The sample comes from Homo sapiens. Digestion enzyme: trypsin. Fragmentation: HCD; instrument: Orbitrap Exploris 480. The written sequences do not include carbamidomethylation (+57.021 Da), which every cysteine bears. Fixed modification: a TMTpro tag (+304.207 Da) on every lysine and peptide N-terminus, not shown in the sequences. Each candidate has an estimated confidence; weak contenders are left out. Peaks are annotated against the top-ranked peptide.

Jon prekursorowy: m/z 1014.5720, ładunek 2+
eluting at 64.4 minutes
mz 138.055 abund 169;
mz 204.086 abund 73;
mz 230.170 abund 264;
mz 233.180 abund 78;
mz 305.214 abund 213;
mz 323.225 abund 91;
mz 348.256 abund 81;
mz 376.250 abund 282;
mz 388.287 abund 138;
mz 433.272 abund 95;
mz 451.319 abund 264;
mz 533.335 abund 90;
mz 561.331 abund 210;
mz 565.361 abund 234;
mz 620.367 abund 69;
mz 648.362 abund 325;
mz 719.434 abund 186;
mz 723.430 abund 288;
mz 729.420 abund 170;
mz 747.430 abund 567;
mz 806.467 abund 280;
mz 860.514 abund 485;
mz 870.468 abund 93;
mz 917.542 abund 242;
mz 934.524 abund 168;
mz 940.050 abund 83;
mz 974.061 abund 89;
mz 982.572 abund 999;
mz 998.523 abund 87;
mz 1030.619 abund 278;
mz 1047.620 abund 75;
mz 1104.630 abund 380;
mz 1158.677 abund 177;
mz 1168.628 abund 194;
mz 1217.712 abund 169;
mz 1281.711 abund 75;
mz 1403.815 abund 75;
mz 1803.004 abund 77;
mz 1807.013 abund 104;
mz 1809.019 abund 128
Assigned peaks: 451.319 y1, 565.361 y2, 723.430 y4, 870.468 y5, 998.523 y6, 1168.628 y8, 1281.711 y9, 376.250 b1, 433.272 b2, 561.331 b3, 648.362 b4, 747.430 b5, 860.514 b6, 917.542 b7, 1030.619 b8, 1158.677 b9, 806.467 y5-CH4SO, 934.524 y6-CH4SO, 1104.630 y8-CH4SO, 1217.712 y9-CH4SO, 1403.815 y11-CH4SO, 729.420 b5-H2O, 348.256 a1, 533.335 a3, 620.367 a4, 719.434 a5, 982.572 parent-CH4SO++, 305.214 tag ion
Possible peptides: {"AGQSVIGLQM(ox)GTNK": "99%"}
Elemental formula: C74[13C]14H152N20[15N]4O27S | Calculated monoisotopic mass: 2027.1331 Da | Explained intensity: 83% | Cleavages seen: 12 of 13 | Organism: Homo sapiens | Observed mass: 2027.129 Da | Residues the ladder does not order: G11-T12